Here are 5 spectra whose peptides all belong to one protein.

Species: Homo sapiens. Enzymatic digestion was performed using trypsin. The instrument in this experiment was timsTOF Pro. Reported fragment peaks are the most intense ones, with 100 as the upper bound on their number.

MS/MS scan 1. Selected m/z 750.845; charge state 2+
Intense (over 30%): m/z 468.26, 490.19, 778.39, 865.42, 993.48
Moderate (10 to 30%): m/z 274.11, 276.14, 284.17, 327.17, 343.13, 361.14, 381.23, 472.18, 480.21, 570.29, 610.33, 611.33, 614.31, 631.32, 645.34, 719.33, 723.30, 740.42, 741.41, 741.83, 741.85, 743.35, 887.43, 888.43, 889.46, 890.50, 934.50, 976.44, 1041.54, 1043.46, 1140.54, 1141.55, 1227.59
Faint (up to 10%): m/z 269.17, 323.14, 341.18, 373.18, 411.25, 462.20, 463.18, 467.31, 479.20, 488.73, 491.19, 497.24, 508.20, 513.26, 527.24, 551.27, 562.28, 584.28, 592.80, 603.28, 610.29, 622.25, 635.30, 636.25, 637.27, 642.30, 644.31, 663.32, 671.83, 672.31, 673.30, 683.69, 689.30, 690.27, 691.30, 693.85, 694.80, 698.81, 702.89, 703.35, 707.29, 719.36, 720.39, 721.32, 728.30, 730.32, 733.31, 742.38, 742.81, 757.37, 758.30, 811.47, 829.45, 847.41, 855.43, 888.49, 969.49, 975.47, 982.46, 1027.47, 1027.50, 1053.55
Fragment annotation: 274.11 = b3 | 284.17 = y2 | 343.13 = b4-H2O | 361.14 = b4 | 381.23 = y3 | 468.26 = y4 | 480.21 = a5 | 488.73 = y8-NH3^2 | 490.19 = b5-H2O | 497.24 = y8^2 | 508.20 = b5 | 631.32 = y5 | 698.81 = y12-NH3^2 | 723.30 = b7 | 741.83 = precursor-H2O^2 | 778.39 = y6 | 847.41 = y7-H2O | 865.42 = y7 | 975.47 = y8-H2O | 976.44 = y8-NH3 | 993.48 = y8 | 1140.54 = y9 | 1141.55 = y9+i | 1227.59 = y10
Putative peptide: SADSFQSFYSPHK
Est. probability: 99%
Lower-ranked matches: none

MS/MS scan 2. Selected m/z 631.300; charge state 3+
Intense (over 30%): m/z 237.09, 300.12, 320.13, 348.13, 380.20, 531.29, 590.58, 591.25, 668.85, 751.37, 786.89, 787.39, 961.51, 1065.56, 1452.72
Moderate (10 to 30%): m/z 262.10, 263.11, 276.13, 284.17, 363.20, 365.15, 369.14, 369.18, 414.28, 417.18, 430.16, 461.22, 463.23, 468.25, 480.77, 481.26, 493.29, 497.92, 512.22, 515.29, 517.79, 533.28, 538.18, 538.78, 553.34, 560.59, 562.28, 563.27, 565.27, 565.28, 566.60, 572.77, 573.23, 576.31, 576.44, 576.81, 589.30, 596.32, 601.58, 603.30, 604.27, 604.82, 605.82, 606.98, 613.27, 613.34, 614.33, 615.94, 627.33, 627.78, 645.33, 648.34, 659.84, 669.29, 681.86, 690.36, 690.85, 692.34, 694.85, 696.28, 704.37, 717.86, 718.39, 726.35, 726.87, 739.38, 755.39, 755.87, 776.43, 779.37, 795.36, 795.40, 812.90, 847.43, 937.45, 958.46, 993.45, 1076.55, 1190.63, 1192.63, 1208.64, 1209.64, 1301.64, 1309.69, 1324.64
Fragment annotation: 237.09 = y2 | 300.12 = internal-DPS | 320.13 = b3 | 348.13 = y3-NH3 | 365.15 = y3 | 417.18 = b4 | 512.22 = y4 | 563.27 = y15^3 | 573.23 = b6-H2O | 576.31 = internal-PVLHE | 591.25 = b6 | 613.27 = y5 | 690.85 = b13^2 | 694.85 = y12^2 | 726.35 = y6 | 786.89 = y14^2 | 787.39 = y14^2+i | 1301.64 = y11
Putative peptide: GFDPSSPVLHELTFQAM[+15.9949]
Est. probability: 99%
Lower-ranked matches: none

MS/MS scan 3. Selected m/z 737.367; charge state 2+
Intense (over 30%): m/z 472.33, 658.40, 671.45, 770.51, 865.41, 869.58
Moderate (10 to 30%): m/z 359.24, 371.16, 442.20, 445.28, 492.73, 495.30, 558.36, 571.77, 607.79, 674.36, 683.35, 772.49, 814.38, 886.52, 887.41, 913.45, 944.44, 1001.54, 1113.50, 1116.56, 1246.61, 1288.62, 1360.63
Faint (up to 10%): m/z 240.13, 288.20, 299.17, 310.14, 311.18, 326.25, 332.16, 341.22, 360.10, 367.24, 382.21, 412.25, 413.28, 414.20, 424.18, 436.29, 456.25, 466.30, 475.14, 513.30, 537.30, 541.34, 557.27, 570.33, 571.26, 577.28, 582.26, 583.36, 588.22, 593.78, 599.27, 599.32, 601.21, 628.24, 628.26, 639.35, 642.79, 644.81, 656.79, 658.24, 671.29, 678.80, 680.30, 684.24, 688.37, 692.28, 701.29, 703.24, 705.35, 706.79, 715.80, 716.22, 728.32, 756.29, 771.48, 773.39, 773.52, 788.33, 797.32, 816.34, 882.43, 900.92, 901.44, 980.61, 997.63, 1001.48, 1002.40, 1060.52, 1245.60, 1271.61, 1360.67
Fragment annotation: 288.20 = y2 | 359.24 = y3 | 360.10 = internal-DED | 472.33 = y4 | 588.22 = b5 | 658.40 = y5 | 703.24 = b6 | 771.48 = y6 | 788.33 = a7 | 816.34 = b7 | 886.52 = y7 | 1001.54 = y8 | 1002.40 = b8 | 1116.56 = y9 | 1245.60 = y10 | 1246.61 = y10+i | 1360.63 = y11
Putative peptide: LDEDDDLWIALR
Est. probability: 99%
Lower-ranked matches: none

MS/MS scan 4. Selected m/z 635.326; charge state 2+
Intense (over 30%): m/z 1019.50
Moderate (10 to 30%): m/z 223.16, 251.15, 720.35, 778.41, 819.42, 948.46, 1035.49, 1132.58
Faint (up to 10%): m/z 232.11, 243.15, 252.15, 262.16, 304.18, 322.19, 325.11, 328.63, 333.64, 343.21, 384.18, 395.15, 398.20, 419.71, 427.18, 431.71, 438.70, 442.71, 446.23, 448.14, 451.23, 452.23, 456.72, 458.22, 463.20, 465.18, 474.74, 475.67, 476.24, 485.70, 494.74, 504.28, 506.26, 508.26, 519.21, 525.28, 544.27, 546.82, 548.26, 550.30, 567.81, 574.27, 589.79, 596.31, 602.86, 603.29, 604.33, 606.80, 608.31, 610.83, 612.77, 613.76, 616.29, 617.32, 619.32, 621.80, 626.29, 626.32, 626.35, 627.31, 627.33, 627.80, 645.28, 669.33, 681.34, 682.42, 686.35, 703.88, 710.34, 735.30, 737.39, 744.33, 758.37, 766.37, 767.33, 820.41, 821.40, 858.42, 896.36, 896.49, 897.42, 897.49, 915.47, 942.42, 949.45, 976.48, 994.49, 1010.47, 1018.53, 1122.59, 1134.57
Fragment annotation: 223.16 = a2 | 251.15 = b2 | 304.18 = b3-H2O | 322.19 = b3 | 451.23 = b4 | 474.74 = y8^2 | 504.28 = y4 | 550.30 = b5 | 616.29 = y5-NH3 | 619.32 = b6-H2O | 626.32 = precursor-H2O^2 | 720.35 = y6 | 766.37 = b7 | 819.42 = y7 | 948.46 = y8 | 976.48 = b9-H2O | 994.49 = b9 | 1019.50 = y9 | 1132.58 = y10
Putative peptide: HIAEVSQ[+0.9840]EVTR
Est. probability: 99%
Lower-ranked matches: none

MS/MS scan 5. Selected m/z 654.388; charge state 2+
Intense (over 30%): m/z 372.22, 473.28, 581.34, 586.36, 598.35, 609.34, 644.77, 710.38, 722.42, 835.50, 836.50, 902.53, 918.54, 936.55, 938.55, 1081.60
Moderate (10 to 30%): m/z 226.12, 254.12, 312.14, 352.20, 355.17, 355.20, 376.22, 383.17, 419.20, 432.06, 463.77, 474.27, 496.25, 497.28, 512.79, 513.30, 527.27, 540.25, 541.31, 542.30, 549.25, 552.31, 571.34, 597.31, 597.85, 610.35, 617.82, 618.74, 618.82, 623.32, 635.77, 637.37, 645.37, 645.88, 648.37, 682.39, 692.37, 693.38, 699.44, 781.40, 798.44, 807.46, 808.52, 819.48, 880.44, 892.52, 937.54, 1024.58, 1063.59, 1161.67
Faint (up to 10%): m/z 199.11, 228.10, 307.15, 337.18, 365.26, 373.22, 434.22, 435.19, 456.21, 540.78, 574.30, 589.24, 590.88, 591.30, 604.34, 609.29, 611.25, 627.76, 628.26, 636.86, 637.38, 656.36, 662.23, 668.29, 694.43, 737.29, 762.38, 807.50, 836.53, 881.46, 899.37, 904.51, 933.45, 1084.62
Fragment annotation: 199.11 = internal-TP | 226.12 = internal-PQ | 352.20 = internal-THI | 355.20 = y3-NH3 | 372.22 = y3 | 383.17 = internal-GSTH | 473.28 = y4 | 512.79 = y9^2 | 513.30 = y9^2+i | 541.31 = y10^2 | 581.34 = a6 | 586.36 = y5 | 597.85 = y11^2 | 609.34 = b6 | 694.43 = a7 | 699.44 = y6 | 722.42 = b7 | 819.48 = y7-NH3 | 835.50 = b8 | 836.50 = y7 | 918.54 = b9-H2O | 936.55 = b9 | 937.54 = y8 | 1024.58 = y9 | 1063.59 = y10-H2O | 1081.60 = y10 | 1161.67 = b11
Putative peptide: LIGSTHILTPQK
Est. probability: 99%
Lower-ranked matches: none

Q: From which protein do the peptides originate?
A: Syntaxin-binding protein 1 (STXBP1, P61764).

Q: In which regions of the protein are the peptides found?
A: SADSFQSFYSPHK (149-161), GFDPSSPVLHELTFQAM (236-252), LDEDDDLWIALR (281-292), HIAEVSQEVTR (295-305), LIGSTHILTPQK (566-577).

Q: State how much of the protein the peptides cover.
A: The coverage comes to 65 of 594 residues, or 11%.